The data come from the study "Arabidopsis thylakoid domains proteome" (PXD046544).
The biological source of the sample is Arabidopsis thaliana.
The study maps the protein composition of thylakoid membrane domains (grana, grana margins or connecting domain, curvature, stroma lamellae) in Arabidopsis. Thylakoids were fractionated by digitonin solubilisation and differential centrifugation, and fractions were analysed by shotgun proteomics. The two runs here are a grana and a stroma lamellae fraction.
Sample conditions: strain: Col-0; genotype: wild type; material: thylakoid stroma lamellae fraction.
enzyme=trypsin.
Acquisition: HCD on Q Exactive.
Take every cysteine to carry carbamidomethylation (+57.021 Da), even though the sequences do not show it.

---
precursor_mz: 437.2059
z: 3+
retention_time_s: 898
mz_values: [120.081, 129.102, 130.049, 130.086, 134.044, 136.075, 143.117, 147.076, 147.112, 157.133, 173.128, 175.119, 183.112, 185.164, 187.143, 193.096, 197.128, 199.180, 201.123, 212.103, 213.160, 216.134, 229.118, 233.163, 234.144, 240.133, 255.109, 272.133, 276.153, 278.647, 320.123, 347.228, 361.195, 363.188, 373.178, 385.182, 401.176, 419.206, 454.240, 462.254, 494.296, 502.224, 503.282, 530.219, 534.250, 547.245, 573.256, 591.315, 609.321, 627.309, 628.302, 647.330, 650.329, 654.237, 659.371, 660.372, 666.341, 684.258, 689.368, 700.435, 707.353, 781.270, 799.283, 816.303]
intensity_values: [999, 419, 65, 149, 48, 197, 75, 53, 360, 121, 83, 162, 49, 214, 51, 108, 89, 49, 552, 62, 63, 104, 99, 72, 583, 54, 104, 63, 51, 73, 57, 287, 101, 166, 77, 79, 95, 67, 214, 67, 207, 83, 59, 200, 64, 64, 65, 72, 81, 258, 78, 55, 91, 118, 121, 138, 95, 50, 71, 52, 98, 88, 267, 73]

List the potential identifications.
1. DREENGDFISK | almost certain

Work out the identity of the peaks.
147.112 y1, 234.144 y2, 347.228 y3, 494.296 y4, 609.321 y5, 666.341 y6, 272.133 b2, 401.176 b3, 530.219 b4, 816.303 b7, 129.102 y1-H2O, 130.086 y1-NH3, 216.134 y2-H2O, 591.315 y5-H2O, 255.109 b2-NH3, 684.258 b6-NH3, 799.283 b7-NH3, 373.178 a3, 502.224 a4, 173.128 int(IS-CO), 183.112 int(IS-H2O), 201.123 int(IS), 320.123 int(GDF), 120.081 imm. F